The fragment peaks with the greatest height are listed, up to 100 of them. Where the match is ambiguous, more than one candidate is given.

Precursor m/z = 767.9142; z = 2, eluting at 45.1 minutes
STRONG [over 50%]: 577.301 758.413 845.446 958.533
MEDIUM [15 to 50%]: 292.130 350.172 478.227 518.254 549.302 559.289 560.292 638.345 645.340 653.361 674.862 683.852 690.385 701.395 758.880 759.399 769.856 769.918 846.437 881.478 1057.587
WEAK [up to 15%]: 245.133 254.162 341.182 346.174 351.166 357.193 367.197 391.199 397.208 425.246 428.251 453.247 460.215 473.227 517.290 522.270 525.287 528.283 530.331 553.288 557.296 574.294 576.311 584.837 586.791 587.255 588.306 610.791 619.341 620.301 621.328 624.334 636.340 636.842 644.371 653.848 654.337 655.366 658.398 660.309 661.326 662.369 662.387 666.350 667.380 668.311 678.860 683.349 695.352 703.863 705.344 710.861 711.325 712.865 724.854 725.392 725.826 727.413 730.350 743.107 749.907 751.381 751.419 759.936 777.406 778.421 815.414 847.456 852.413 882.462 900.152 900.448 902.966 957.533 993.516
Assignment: SVYQVISGGNELIR [very high]
Modified residues: none
Chemical formula: C67H111N19O22
Calculated monoisotopic mass: 1533.8151 Da
Precursor mass error: -0.8 ppm
Share of listed intensity explained: 39%
Protein match: Energy-dependent translational throttle protein EttA (ettA, A0A5C6KLW0)
Position in protein: 411-424
Taxon: Phocaeicola dorei
Precursor neutral mass: 1533.814 Da
Order not fixed by the main ion series: S1-V2, E11-R14
Peak assignments: 530.331 (y4); 644.371 (y5); 701.395 (y6); 758.413 (y7); 845.446 (y8); 958.533 (y9); 1057.587 (y10); 674.862 (y12++); 350.172 (b3); 478.227 (b4); 577.301 (b5); 690.385 (b6); 777.406 (b7); 666.350 (y12-NH3++); 460.215 (b4-H2O); 559.289 (b5-H2O); 549.302 (a5); 662.387 (a6); 759.399 (parent-NH3++); 391.199 (int VYQ); 428.251 (int QVIS)

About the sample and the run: The analysed material came from Phocaeicola dorei CL02T00C15. The sample: strain: CL02T00C15; medium: SAB+ broth. Digestion was done with trypsin. Instrument = timsTOF Pro.